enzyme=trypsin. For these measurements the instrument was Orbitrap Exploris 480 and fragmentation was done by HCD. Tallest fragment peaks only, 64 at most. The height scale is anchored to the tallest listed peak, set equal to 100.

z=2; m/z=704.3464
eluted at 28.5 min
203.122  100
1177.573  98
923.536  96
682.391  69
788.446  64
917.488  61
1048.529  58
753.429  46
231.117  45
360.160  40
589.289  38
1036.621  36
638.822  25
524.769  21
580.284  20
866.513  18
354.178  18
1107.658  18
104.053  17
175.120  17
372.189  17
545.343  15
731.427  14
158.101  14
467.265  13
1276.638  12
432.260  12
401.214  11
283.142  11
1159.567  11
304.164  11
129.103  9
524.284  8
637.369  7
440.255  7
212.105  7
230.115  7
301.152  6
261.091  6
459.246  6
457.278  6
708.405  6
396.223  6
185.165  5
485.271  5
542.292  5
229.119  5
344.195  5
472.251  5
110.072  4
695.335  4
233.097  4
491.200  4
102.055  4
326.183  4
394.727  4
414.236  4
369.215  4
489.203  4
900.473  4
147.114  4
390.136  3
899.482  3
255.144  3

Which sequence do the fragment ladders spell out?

In neutral form, the 2+ precursor at m/z 704.3464 has a mass of 1406.678 Da.

y ions in order from the C-terminus, measured from water plus a proton (19.018):
y1 175.120: +156.102 = R
y2 304.164: +129.044 = E
y3 432.260: +128.096 = K
y4 545.343: +113.083 = L/I
y5 731.427: +186.084 = W
y6 788.446: +57.019 = G
y7 917.488: +129.042 = E
y8 1048.529: +131.041 = M
y9 1177.573: +129.044 = E
y10 1276.638: +99.065 = V
From the end of the y ladder to the whole peptide (MH+): 131.05 = M

b-ion series, N-terminus onward, starting at 1.007 (a proton):
b2 231.117: +230.110 = possibly E + T, or M + V (order not shown)
b3 360.160: +129.043 = E
b4 491.200: +131.040 = M

Peptide: MVEMEGWLKER | calculated mass: 1406.669 Da. The masses do not tell L from I, so that choice is not read from the ladders.

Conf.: very high, 99%
Peak labels: 102.055: immonium E, 104.053: immonium M, 175.120: y1, 203.122: a2, 229.119: internal-VE, 231.117: b2, 233.097: internal-EM-28, 261.091: internal-EM, 304.164: y2, 360.160: b3, 390.136: internal-EME, 394.727: y6^2, 432.260: y3, 459.246: y7^2, 489.203: internal-VEME, 491.200: b4, 524.769: y8^2, 545.343: y4, 580.284: y9-18^2, 589.289: y9^2, 638.822: y10^2, 695.335: prec-18^2, 731.427: y5, 788.446: y6, 899.482: y7-18, 917.488: y7, 1048.529: y8, 1159.567: y9-18, 1177.573: y9, 1276.638: y10
Further peaks fit a co-eluting peptide: AGTAALGLAPLAPER (2+, m/z 704.41): 230.115: b3, 301.152: b4, 372.189: b5, 401.214: y3, 472.251: y4, 485.271: b6, 542.292: b7, 682.391: y6, 753.429: y7, 866.513: y8, 923.536: y9, 1036.621: y10, 1107.658: y11